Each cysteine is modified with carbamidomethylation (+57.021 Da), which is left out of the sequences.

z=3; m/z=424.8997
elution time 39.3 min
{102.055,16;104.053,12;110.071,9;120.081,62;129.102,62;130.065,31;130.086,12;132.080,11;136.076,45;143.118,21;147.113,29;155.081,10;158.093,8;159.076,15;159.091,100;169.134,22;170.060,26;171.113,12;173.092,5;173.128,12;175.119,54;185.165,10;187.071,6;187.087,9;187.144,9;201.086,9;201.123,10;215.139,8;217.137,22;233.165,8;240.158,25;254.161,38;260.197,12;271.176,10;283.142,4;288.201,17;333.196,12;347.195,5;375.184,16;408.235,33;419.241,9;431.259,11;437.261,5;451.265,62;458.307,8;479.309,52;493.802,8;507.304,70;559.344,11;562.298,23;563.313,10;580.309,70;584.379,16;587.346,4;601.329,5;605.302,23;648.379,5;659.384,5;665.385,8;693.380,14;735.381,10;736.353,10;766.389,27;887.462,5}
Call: PRPGVWEYIR (probable, 85%); alternatively PRPGVWEYLR (outside chance, 15%)
Monoisotopic mass: 1271.6775 Da
Intensity explained: 52%
Peaks accounted for for the leading candidate: 175.119 (y1 +R), 288.201 (y2 +I), 451.265 (y3 +Y), 580.309 (y4 +E), 766.389 (y5 +W), 254.161 (b2 +PR), 408.235 (b4 +PG), 507.304 (b5 +V), 693.380 (b6 +W), 347.195 (b6++), 158.093 (y1-NH3), 271.176 (y2-NH3), 562.298 (y4-H2O), 375.184 (y5-NH3++), 479.309 (a5), 665.385 (a6), 155.081 (int PG), 102.055 (E immonium), 136.076 (Y immonium), 159.091 (W immonium)

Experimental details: Enzymatic digestion was performed using trypsin. Data were collected on Q Exactive HF.